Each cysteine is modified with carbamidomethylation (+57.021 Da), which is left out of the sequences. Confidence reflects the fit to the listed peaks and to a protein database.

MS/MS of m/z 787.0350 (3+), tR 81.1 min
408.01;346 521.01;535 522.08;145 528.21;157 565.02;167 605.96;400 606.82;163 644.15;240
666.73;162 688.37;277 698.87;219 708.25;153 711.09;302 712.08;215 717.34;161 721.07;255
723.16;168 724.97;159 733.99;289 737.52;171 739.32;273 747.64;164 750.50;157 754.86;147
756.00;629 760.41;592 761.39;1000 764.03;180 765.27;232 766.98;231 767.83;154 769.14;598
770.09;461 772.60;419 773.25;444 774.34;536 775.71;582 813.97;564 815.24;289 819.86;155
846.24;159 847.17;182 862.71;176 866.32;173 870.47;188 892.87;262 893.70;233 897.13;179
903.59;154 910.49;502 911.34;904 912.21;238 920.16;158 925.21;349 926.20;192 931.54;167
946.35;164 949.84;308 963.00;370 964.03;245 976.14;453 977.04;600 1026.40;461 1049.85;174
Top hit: FGEWDVNDPSSAEGFTVIFNK
Est. probability: 0.85
Also possible: FGEWDVNDPASAEGYTVIFNK 0.10
PTMs: none | Error: +1.2 ppm | Intensity explained: 24% | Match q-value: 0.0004 | Measured neutral mass: 2358.083 Da | Order not fixed by the main ion series: F1-D5, P9-E13, G14-F15, T16-V17, N20-K21
Annotated peaks, assuming the first:
- 408.01: y3
- 521.01: y4
- 522.08: y4 iso1
- 698.87: y13^2
- 721.07: y6
- 733.99: b6
- 756.00: y14^2
- 819.86: b15^2
- 862.71: y16^2
- 920.16: y17^2 or b17^2
- 925.21: y8
- 926.20: y8 iso1
- 963.00: b8
- 964.03: b8 iso1
- 976.14: b18^2
- 1049.85: b19^2

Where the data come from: Enzymatic digestion was performed using trypsin. How were the ions fragmented? By CID. The fragment scans are low resolution (about ±0.5 m/z).